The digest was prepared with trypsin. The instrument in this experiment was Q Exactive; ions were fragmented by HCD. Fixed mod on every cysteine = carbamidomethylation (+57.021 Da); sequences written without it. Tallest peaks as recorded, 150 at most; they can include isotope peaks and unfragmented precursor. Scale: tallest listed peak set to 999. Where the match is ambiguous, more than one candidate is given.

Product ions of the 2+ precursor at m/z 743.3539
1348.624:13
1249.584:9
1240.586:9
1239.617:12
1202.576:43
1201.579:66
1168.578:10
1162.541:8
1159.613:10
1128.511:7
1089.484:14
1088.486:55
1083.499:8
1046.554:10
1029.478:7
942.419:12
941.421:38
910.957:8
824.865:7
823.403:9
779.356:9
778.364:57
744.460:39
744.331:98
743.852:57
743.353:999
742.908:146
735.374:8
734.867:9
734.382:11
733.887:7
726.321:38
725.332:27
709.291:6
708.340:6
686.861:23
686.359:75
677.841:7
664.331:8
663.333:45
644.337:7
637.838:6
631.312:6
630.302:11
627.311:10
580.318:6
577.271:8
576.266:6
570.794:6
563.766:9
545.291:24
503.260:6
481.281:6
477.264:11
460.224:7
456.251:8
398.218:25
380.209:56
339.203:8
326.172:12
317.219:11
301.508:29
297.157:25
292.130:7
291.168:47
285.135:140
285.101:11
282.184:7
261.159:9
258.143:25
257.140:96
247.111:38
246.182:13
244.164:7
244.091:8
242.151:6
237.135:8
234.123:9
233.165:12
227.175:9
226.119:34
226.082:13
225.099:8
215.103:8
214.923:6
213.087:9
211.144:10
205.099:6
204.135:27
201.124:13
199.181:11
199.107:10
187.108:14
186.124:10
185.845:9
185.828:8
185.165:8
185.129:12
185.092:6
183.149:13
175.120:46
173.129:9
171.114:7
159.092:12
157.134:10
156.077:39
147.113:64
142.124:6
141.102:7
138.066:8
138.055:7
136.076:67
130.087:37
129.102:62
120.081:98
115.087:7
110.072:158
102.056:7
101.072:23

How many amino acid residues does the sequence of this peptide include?
Its length is 13 residues.

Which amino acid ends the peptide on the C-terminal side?
Lysine (K).

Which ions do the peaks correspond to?
102.056 [imm. E], 110.072 [imm. H], 120.081 [imm. F], 129.102 [y_1-H2O], 130.087 [y_1-NH3], 136.076 [imm. Y], 147.113 [y_1], 186.124 [y_2-H2O], 187.108 [y_2-NH3], 204.135 [y_2], 233.165 [internal FL-CO], 257.140 [a_2], 258.143 [a_2 iso1], 261.159 [internal FL], 285.135 [b_2], 291.168 [y_3], 380.209 [b_3-H2O], 398.218 [b_3], 477.264 [y_5], 545.291 [b_4], 663.333 [y_7], 664.331 [y_7 iso1], 708.340 [b_5], 743.353 [precursor(2+)], 743.852 [precursor(2+) iso1], 778.364 [y_8], 941.421 [y_9], 942.419 [y_9 iso1], 1088.486 [y_10], 1089.484 [y_10 iso1], 1201.579 [y_11], 1202.576 [y_11 iso1], 1348.624 [y_12]

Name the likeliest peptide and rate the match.
HFLFYDGESVSGK
Chance of being right: 99%